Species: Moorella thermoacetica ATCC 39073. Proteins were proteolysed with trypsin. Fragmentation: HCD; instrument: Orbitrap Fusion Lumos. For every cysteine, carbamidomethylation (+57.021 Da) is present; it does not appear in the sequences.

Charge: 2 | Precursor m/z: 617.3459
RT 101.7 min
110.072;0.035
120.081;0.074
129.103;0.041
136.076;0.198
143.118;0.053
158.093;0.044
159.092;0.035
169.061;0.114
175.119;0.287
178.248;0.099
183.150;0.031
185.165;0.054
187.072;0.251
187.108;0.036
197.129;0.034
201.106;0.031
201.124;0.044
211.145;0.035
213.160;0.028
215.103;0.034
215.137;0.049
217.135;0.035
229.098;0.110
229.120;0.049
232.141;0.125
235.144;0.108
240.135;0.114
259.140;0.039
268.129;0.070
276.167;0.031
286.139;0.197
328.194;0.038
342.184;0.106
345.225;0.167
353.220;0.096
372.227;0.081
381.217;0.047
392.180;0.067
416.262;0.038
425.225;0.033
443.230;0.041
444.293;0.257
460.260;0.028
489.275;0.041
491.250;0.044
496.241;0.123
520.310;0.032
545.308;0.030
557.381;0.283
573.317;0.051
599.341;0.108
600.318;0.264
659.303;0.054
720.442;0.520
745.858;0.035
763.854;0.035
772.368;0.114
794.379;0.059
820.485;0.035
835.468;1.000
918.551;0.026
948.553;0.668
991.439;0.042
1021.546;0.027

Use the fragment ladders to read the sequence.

At charge 2+, a precursor m/z of 617.3459 gives a neutral mass of 1232.677 Da.

Reading from the C-terminal end, the y series starts at water plus a proton (19.018):
y1 175.119: +156.101 = R
y2 232.141: +57.022 = G
y3 345.225: +113.084 = L/I
y4 444.293: +99.068 = V
y5 557.381: +113.088 = L/I
y6 720.442: +163.061 = Y
y7 835.468: +115.026 = D
y8 948.553: +113.085 = L/I
Subtract the last y ion from the whole peptide (MH+): 285.13 = tentatively E + R, or V + W, order unknown

b ladder (N-terminus first), start = proton (1.007):
b? 187.072: +186.065 = tentatively W, or A + D, or E + G, order unknown
b? 286.139: +99.067 = V

These steps get as far as <gap 186.065>VLDYLVLGR, leaving the gaps open. Read L as L or I.

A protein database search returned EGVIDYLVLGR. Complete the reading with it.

186.065: EG, 186.064 by calculation
Peptide mass: 1232.676 Da (calculated).

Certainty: 99%
Labelled peaks: 175.12 y1+ +R, 232.14 y2+ +G, 345.23 y3+ +L, 444.29 y4+ +V, 557.38 y5+ +L, 720.44 y6+ +Y, 835.47 y7+ +D, 948.55 y8+ +I, 187.07 b2+ +EG, 286.14 b3+ +V, 158.09 y1-NH3+, 169.06 b2-H2O+, 268.13 b3-H2O+, 381.22 b4-H2O+, 496.24 b5-H2O+, 659.30 b6-H2O+, 185.17 int VI-CO, 201.12 int ID-CO, 213.16 int VI, 229.12 int ID, 392.18 int IDY, 491.25 int VIDY, 136.08 imm(Y)